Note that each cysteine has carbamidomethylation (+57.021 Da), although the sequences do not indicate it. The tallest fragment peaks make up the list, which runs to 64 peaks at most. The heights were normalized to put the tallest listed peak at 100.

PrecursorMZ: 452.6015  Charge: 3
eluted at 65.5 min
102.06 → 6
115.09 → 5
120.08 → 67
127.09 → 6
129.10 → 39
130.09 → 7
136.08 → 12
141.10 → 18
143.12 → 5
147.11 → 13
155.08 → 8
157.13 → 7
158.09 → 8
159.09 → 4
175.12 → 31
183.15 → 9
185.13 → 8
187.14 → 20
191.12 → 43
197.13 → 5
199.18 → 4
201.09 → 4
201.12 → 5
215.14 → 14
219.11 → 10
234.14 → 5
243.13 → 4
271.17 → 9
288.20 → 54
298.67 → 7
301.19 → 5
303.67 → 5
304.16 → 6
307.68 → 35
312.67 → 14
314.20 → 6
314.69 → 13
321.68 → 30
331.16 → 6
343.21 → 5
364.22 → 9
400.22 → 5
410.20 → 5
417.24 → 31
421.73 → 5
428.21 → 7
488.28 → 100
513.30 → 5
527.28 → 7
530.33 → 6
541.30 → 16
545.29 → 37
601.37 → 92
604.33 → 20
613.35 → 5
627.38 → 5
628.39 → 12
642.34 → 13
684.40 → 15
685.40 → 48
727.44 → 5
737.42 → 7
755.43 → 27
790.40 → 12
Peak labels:
102.06 → immonium E
157.13 → int. IA-CO
158.09 → y1-NH3
175.12 → y1
185.13 → int. IA
187.14 → a2
197.13 → b2-H2O
201.09 → int. AE
215.14 → b2
243.13 → int. EI
271.17 → y2-NH3
288.20 → y2
301.19 → y5 2+
312.67 → b6-H2O 2+
321.68 → b6 2+
331.16 → int. KDS
400.22 → y3-NH3
417.24 → y3
428.21 → int. KDSP
488.28 → y4
527.28 → b5-H2O
545.29 → b5
601.37 → y5
642.34 → b6
737.42 → b7-H2O
755.43 → b7
Sequence: TLKDSPIIAEIR
ID confidence: almost certain, 99%
Alternatives: none found
Mass error: +0.5 ppm
Bonds covered: 8 of 11
Neutral mass: 1354.783 Da
Order not shown by the fragments: T1-L2, K3-S5

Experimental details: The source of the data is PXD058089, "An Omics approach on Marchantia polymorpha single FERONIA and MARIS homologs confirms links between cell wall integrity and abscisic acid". Sample from Marchantia polymorpha. Conditions of this sample: run type: fraction series; material: thallus with rhizoids; pooled conditions: Tak-1, Tak-2, Mpfer-1, Mpmri-1; extract: strong cation exchange fractionation; fraction: SCX fraction 8. Cleavage enzyme: trypsin. Acquisition details: instrument Q Exactive Plus, fragmentation HCD.